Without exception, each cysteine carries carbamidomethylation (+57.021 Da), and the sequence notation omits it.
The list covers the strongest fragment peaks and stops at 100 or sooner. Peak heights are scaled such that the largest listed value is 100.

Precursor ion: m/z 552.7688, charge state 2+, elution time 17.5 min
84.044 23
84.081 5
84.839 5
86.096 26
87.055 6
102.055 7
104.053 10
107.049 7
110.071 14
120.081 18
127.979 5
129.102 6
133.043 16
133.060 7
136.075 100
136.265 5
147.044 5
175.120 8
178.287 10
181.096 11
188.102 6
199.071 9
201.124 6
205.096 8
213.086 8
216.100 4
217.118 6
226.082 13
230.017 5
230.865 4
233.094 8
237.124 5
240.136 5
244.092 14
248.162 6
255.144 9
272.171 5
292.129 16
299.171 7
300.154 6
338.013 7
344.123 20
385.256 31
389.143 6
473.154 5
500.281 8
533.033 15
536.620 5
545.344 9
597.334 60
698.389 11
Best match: ENYTPDLPR 99%
Precursor error: -1.5 ppm
Intensity explained: 56%
Cleavages seen: 7 of 8
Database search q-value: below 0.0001
Source protein: Interstitial collagenase (MMP1, P03956)
Residues: 119-127
Protein's organism: Homo sapiens
Precursor neutral mass: 1103.523 Da
Residues the ladder does not order: E1-N2
What each peak is: 136.075 [immonium Y], 597.334 [y5], 385.256 [y3], 86.096 [immonium L/I], 84.044 [immonium E-H2O], 244.092 [b2], 226.082 [b2-H2O], 698.389 [y6], 255.144 [y2-NH3], 213.086 [PD internal], 500.281 [y4], 175.120 [y1], 299.171 [y5++], 102.055 [a1], 389.143 [b3-H2O], 87.055 [immonium N], 272.171 [y2], 216.100 [a2]

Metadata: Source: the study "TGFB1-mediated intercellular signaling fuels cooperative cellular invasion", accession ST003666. Species of origin: Homo sapiens. Sample conditions: material: conditioned medium; strain: leader subpopulation. Proteins were cut into peptides with trypsin. Data were collected with HCD fragmentation on Thermo Orbitrap Fusion Lumos Tribrid.